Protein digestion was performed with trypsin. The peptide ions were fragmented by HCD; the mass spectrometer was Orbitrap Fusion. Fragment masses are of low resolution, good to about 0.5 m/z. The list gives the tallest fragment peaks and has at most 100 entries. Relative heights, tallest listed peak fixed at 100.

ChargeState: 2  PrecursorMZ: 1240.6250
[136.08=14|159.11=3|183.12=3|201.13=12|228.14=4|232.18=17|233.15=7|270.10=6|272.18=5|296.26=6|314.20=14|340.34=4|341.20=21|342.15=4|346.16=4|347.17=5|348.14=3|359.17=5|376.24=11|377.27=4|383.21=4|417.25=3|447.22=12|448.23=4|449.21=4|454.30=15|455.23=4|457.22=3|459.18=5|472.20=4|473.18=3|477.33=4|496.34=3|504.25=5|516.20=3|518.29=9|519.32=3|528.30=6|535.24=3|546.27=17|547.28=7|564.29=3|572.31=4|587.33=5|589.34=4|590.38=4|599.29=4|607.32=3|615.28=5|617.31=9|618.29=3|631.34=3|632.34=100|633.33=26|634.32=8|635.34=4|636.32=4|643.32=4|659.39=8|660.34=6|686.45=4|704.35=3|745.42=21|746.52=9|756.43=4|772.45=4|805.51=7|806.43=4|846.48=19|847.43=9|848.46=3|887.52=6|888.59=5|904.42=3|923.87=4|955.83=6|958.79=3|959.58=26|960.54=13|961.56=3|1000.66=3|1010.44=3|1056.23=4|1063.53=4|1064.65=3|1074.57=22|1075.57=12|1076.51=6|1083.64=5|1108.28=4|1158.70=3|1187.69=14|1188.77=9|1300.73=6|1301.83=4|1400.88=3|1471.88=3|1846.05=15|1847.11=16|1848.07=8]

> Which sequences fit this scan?
EALYSAPYDAVILDLTLPGMDGR
Probability correct: 0.99

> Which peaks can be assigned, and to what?
imm. Y (136.08), b2-H2O (183.12), b2 (201.13), y2 (232.18), b3-H2O (296.26), b3 (314.20), y3 (347.17), a4 (449.21), b4-H2O (459.18), b4 (477.33), y5-NH3 (518.29), y5-NH3 iso1 (519.32), y5 (535.24), b5-H2O (546.27), b5 (564.29), a6 (607.32), y6-NH3 (615.28), b6-H2O (617.31), y6 (632.34), y6 iso1 (633.33), b6 (635.34), a7 (704.35), y7 (745.42), y7 iso1 (746.52), y8 (846.48), y8 iso1 (847.43), y9 (959.58), y9 iso1 (960.54), b9 (1010.44), b10-H2O (1063.53), b10-H2O iso1 (1064.65), y10 (1074.57), y10 iso1 (1075.57), y11 (1187.69), y11 iso1 (1188.77), y12 (1300.73), y12 iso1 (1301.83), y17 (1846.05), y17 iso1 (1847.11)

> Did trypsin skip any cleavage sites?
There are none.

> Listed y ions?
y2, y3, y5, y6, y7, y8, y9, y10, y11, y12 and y17.